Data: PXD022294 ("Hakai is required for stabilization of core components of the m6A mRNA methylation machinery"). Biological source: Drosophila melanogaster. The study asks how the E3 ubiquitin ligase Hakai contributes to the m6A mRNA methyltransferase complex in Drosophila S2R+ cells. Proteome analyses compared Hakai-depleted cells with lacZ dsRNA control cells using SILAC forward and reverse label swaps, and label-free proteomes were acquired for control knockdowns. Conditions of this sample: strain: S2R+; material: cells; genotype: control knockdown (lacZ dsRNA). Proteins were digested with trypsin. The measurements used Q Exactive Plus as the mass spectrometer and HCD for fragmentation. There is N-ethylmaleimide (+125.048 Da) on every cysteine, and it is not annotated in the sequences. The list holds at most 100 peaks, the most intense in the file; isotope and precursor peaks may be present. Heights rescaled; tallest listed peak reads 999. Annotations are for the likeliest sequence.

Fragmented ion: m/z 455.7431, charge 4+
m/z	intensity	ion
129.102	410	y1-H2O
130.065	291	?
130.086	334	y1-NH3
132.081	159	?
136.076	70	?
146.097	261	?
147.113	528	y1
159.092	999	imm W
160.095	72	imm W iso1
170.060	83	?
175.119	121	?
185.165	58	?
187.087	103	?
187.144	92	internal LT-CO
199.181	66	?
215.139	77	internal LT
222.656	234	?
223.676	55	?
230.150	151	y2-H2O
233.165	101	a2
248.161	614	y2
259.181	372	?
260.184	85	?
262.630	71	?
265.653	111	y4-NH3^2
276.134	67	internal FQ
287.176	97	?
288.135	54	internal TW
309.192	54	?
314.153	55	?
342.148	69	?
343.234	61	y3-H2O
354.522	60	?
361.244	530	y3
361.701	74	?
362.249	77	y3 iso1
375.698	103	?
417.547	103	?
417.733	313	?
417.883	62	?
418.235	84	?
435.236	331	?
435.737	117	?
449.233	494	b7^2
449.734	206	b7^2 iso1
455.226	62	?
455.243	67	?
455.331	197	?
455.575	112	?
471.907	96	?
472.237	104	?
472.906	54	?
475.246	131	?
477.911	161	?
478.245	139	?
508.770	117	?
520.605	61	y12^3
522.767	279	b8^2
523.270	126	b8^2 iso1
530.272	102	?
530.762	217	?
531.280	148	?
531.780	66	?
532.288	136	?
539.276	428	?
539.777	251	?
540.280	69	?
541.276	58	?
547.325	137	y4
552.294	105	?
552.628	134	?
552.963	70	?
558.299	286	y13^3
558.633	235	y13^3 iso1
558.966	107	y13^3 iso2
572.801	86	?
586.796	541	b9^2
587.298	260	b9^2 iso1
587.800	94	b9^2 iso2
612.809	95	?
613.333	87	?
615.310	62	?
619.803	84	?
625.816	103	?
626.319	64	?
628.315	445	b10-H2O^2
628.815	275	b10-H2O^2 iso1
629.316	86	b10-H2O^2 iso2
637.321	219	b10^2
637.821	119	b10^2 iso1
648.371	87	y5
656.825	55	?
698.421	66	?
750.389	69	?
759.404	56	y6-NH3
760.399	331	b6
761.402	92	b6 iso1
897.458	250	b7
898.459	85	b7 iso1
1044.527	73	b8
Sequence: FLRDLDHFQTWLTK (99%)
Mods: none; Error: +0.9 ppm; Source protein: Spectrin beta chain (beta-Spec, Q00963); Protein positions: 1064-1077; Species: Drosophila melanogaster; Order not shown by the fragments: R3-D6